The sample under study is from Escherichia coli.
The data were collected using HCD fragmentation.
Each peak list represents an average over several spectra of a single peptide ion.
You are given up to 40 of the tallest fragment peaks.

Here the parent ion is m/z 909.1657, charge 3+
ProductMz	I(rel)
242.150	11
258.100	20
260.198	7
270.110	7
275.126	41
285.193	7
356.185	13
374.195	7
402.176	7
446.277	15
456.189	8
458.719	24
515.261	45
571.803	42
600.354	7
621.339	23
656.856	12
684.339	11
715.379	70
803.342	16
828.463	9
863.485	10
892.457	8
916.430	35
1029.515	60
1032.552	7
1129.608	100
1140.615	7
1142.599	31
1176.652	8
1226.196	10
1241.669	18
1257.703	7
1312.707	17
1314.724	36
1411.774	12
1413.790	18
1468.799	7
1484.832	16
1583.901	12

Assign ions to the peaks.
260.198: y2
270.110: internal-PGD
275.126: b2
285.193: internal-VGK
356.185: b3-18
374.195: b3
402.176: b7^2
446.277: y3
456.189: internal-PGDW
458.719: b8^2
515.261: b9^2
571.803: b10^2
621.339: b11^2
656.856: b12^2
715.379: y6
803.342: b7
828.463: y7
863.485: y24^3
916.430: b8
1029.515: b9
1032.552: y9
1129.608: y10
1140.615: b22^2
1142.599: b10
1176.652: y22^2
1226.196: y23^2
1241.669: b11
1257.703: y11
1312.707: b12
1314.724: y12
1411.774: b13
1413.790: y13
1468.799: b14
1484.832: y14
1583.901: y15

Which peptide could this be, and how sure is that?
#1 HHVENADLLIVAVGKPGFIPGDWIK - 99%